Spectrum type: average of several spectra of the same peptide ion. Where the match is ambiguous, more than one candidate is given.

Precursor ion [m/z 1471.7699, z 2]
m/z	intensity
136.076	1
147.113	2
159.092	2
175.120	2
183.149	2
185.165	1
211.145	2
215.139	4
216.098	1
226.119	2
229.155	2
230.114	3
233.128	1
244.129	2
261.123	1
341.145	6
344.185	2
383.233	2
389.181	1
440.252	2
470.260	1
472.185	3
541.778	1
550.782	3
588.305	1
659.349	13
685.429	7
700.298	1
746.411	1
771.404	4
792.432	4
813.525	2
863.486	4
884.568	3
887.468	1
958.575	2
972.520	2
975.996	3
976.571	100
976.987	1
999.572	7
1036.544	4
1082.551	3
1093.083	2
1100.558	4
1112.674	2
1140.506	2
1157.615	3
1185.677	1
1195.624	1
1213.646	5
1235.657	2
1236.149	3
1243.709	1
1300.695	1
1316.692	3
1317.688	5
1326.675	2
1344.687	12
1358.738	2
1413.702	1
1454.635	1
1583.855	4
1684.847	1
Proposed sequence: ERLSLGDLDTLMPQDM(+15.99)INAKPISAAVK
How sure: strong, 90%
Other candidates: none
Modifications: oxidation on M16 | Formula: C126H216N34O42S2 | Monoisotopic mass: 2941.5253 Da | Protein match: DNA-directed RNA polymerase subunit beta (rpoB, P0A8V2) | Species: Escherichia coli
Peak identities: b12 at 1344.687, y7 at 685.429, b11 at 1213.646, a12 isotope at 1317.688, b10 at 1100.558, b7 at 771.404, a12 at 1316.692, y9 at 884.568, b10-H2O at 1082.551, y1 at 147.113, y2-NH3 at 229.155, y18++ at 972.520, y8 at 813.525, b12-H2O at 1326.675, b15 at 1684.847, b11-H2O at 1195.624

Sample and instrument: Taxonomy: Escherichia coli. Fragmented by HCD.